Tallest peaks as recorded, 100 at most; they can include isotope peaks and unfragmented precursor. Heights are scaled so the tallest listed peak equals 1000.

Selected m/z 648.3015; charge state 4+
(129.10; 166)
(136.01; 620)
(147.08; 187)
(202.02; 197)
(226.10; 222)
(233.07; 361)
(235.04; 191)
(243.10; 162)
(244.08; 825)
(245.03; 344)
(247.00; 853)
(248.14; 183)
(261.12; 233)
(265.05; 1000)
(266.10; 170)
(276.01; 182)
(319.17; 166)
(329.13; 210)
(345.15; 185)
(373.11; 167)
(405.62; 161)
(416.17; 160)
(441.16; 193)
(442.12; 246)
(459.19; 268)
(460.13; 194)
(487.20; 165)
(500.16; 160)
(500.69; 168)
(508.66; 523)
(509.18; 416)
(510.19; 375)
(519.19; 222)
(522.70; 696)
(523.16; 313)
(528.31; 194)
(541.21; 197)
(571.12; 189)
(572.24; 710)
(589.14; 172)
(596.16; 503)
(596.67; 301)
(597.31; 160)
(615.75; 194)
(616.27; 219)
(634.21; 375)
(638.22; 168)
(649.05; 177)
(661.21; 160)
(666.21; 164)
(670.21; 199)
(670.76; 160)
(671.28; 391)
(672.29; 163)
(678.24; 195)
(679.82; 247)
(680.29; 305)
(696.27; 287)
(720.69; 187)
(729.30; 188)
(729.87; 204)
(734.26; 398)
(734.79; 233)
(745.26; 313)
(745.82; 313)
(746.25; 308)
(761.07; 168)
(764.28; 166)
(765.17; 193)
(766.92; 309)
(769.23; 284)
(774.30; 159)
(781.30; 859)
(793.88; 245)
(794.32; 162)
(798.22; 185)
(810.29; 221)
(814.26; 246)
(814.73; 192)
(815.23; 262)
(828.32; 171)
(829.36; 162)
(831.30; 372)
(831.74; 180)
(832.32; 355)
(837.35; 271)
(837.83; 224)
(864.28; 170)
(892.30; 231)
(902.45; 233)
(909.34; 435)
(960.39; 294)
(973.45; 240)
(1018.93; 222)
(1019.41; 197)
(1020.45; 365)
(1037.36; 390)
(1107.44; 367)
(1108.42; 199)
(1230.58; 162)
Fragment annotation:
mz,ion
147.08,y1
244.08,y2
345.15,y3
459.19,y4
572.24,y5
671.28,y6
831.30,y7
416.17,y7²⁺
960.39,y8
1107.44,y9
696.27,y11²⁺
745.26,y12²⁺
766.92,y19³⁺
226.10,y2-H2O
441.16,y4-H2O
442.12,y4-NH3
265.05,a2
734.26,y18³⁺ or b6-H2O
136.01,immonium Y
672.29,y6 M+1
1108.42,y9 M+1
Putative IDs: {"EYPM(+15.99)QSVHNPHFFEC(+57.02)VINTPK": "very strong"}
Mods: oxidation on M4 and carbamidomethylation on C15 | Elemental formula: C116H168N30O34S2 | Intensity explained: 28% | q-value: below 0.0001 | Precursor neutral mass: 2589.177 Da | Order not shown by the fragments: E1-Y2, P3-N9, H11-F12

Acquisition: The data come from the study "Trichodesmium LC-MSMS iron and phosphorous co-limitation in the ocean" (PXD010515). Sample from Trichodesmium erythraeum IMS101. Recorded for this sample: strain: IMS101. enzyme=trypsin. Instrument | Orbitrap Fusion. Fragment masses are of low resolution, good to about 0.5 m/z.